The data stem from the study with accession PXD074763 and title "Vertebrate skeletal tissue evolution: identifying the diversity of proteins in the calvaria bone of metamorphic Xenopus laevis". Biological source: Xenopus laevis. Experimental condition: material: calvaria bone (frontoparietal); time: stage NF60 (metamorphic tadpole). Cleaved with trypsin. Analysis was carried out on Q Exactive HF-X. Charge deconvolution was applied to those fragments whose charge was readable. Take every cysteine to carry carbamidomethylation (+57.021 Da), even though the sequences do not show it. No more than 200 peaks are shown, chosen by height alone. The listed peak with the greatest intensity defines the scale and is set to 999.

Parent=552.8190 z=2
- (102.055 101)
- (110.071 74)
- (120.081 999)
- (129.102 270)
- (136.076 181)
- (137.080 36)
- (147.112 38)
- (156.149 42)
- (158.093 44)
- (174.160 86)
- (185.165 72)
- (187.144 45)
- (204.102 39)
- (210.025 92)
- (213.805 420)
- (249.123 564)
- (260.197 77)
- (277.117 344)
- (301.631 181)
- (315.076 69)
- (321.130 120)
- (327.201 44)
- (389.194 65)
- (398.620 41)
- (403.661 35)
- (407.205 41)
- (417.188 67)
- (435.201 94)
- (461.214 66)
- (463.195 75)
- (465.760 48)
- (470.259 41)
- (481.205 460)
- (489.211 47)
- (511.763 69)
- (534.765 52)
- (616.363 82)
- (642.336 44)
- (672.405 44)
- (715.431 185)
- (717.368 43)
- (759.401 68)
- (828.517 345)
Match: FELVNLELK
Certainty: 0.99
Mass error: +0.7 ppm; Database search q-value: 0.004; Measured neutral mass: 1103.623 Da; Order not fixed by the main ion series: F1-E2, N5-E7
Explained peaks: 147.112 is y1, 260.197 is y2, 616.363 is y5, 715.431 is y6, 828.517 is y7, 277.117 is b2, 129.102 is y1-H2O, 249.123 is a2, 327.201 is internal-LVN, 470.259 is internal-NLEL, 102.055 is imm. E, 120.081 is imm. F